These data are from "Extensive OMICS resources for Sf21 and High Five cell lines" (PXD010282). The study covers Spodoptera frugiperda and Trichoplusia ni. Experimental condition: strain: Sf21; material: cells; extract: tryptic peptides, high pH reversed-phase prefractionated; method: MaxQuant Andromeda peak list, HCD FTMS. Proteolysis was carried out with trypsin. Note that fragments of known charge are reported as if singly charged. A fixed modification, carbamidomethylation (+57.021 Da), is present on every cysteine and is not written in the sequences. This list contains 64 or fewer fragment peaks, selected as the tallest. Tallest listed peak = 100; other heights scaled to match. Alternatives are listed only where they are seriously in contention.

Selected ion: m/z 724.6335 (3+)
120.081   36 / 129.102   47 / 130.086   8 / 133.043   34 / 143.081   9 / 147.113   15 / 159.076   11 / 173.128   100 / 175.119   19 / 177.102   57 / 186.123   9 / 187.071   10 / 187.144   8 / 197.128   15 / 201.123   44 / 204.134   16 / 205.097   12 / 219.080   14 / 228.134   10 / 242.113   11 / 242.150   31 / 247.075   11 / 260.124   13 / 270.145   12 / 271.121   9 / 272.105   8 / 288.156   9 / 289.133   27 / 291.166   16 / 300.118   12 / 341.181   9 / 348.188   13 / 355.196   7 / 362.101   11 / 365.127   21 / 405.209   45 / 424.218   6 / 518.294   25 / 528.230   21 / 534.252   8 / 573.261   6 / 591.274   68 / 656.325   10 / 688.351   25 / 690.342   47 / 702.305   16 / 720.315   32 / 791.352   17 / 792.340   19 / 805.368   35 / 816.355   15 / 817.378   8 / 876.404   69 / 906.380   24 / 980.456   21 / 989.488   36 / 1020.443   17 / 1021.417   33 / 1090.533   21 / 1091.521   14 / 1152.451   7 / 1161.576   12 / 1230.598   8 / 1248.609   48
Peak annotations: 120.08 immonium F | 129.10 y1-18 | 130.09 y1-17 | 133.04 immonium C(cam) | 147.11 y1 | 177.10 a2 | 186.12 y2-18 | 204.13 y2 | 205.10 b2 | 291.17 y3 | 300.12 int PSD | 348.19 y4 | 362.10 int DMD | 365.13 b3 | 405.21 y5 | 528.23 int PSDLD | 534.25 y6 | 573.26 y7-18 | 591.27 y7 | 702.31 y8-18 | 720.32 y8 | 791.35 y9 | 792.34 b7 | 906.38 y10 | 1020.44 b9 | 1152.45 y12
Hits:
  GFCKPSDLDMDDAEGEGGSGK: high
Elemental formula: C87H134N24O37S2
Calculated monoisotopic mass: 2170.8783 Da
Mass error: +0.2 ppm
Explained intensity: 42%
Bonds covered: 14 of 20